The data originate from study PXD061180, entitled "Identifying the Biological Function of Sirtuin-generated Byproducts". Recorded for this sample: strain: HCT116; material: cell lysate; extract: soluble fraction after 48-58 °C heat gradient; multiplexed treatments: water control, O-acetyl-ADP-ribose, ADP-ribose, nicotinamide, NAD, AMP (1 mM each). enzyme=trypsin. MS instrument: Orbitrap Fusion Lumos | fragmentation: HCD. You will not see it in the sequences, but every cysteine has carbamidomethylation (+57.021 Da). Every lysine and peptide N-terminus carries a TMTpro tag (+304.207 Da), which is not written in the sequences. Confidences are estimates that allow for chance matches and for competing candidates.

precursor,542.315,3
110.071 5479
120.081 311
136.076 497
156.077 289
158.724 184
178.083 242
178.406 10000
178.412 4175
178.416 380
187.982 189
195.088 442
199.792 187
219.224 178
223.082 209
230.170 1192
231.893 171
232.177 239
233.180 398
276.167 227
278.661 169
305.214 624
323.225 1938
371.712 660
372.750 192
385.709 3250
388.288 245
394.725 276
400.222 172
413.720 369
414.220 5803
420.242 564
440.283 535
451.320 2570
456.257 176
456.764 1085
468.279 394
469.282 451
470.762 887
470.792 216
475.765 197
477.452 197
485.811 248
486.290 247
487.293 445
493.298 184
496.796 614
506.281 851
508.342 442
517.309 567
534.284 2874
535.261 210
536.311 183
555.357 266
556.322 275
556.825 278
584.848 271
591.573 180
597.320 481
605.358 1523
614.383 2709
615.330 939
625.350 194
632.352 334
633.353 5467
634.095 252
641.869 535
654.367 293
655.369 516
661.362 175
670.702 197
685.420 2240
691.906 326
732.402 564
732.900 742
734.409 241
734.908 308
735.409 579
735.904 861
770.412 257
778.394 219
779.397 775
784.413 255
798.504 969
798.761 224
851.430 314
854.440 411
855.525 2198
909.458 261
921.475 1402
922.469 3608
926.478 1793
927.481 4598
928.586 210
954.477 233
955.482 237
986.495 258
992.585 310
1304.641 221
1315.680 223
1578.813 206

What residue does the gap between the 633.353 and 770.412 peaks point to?
The step is 137.059; histidine (H) has residue mass 137.059 and matches it.

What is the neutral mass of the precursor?
M = (m/z − 1.00728) × 3 = 1623.923 Da.

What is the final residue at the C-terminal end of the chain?
K, lysine.

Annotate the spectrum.
451.320: y1 | 614.383: y2 | 685.420: y3 | 798.504: y4 | 855.525: y5 | 992.585: y6 | 496.796: y6(2+) | 420.242: b1 | 534.284: b2 | 633.353: b3 | 770.412: b4 | 385.709: b4(2+) | 414.220: b5(2+) | 470.762: b6(2+) | 506.281: b7(2+) | 605.358: a3 | 536.311: parent-H2O(3+) | 195.088: HG internal | 110.071: immonium H | 136.076: immonium Y | 305.214: intact tag

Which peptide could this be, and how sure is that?
DNVHGLAYK
Match confidence: 99%

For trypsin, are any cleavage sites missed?
No missed cleavages.